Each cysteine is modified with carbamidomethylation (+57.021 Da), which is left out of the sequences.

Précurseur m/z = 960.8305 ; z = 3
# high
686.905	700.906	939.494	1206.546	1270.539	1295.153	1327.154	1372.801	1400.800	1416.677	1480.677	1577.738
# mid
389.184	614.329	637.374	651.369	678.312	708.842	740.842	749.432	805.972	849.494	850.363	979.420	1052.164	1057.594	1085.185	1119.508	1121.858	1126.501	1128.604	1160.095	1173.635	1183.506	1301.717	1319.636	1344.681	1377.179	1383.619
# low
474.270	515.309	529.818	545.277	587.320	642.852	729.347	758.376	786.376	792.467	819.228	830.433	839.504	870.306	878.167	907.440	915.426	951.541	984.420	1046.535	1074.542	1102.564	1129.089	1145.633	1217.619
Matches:
  KVGYNPDK(me3)IPFVPISGFEGDNM(ox)IER [good, 85%]
Matched intensity: 79% | Precursor neutral mass: 2879.470 Da
Explained peaks:
678.312  y5
850.363  y7
979.420  y8
1126.501  y9
1183.506  y10
1270.539  y11
1383.619  y12
1480.677  y13
740.842  y13^2
1160.095  y20^2
1327.154  y23^2
1057.594  b9
1301.717  b11
651.369  b11^2
1400.800  b12
700.906  b12^2
749.432  b13^2
805.972  b14^2
849.494  b15^2
951.541  b17^2
614.329  y5-CH4SO
786.376  y7-CH4SO
915.426  y8-CH4SO
1119.508  y10-CH4SO
1206.546  y11-CH4SO
1319.636  y12-CH4SO
1416.677  y13-CH4SO
708.842  y13-CH4SO^2
1102.564  y19-H2O^2
1295.153  y23-CH4SO^2
545.277  b5-NH3
642.852  b11-NH3^2
1344.681  b24-H2O^2
1372.801  a12
939.494  precursor-CH4SO^3

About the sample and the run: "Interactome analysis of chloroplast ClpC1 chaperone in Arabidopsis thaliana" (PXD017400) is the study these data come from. Species of origin: Arabidopsis thaliana. Conditions of this sample: material: rosette leaf, StrepTactin affinity eluate. Protein digestion was performed with trypsin. Instrument: Q Exactive.